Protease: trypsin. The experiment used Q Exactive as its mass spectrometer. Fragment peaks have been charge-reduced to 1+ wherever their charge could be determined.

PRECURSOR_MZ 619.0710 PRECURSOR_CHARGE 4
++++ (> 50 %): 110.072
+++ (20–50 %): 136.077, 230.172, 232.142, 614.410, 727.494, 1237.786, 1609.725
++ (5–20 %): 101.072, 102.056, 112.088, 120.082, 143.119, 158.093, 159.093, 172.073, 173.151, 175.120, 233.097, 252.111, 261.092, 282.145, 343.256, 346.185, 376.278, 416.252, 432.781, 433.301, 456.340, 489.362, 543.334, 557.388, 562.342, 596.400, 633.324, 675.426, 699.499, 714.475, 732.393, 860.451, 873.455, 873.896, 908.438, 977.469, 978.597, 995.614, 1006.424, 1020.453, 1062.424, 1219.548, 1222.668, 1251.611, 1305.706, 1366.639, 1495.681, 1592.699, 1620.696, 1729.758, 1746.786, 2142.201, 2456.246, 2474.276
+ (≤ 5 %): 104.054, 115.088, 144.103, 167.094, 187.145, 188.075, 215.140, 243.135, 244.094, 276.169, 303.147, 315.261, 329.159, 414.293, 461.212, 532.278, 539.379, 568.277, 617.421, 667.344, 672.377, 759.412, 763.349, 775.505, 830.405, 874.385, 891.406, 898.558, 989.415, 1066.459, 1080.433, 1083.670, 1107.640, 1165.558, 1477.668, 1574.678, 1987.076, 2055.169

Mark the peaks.
y1: 175.120
y2: 232.142
y3: 346.185
y4: 461.212
y7: 908.438
y10: 1251.611
y11: 1366.639
y12: 1495.681
y13: 1609.725
y14: 1746.786
y14++: 873.896
b1: 343.256
b2: 456.340
b3: 557.388
b4: 614.410
b5: 727.494
b6++: 432.781
b7: 978.597
b8: 1107.640
b9: 1222.668
y1-NH3: 158.093
y3-NH3: 329.159
y6-NH3: 763.349
y7-NH3: 891.406
y8-NH3: 1020.453
y12-H2O: 1477.668
y13-NH3: 1592.699
y14-NH3: 1729.758
b3-H2O: 539.379
b4-H2O: 596.400
b10-H2O: 1305.706
a1: 315.261
a5: 699.499
NG internal: 172.073
IT-CO internal: 187.145
IT internal: 215.140
IE internal: 243.135
NE internal: 244.094
HN internal: 252.111
Imm-Q: 101.072
Imm-E: 102.056
Imm-H: 110.072
Imm-R-NH3: 112.088
Imm-Y: 136.077
intact tag: 230.172

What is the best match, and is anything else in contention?
1. [TMT6plex]-LITGIHNEDTIEQYRDNGR, probability 99%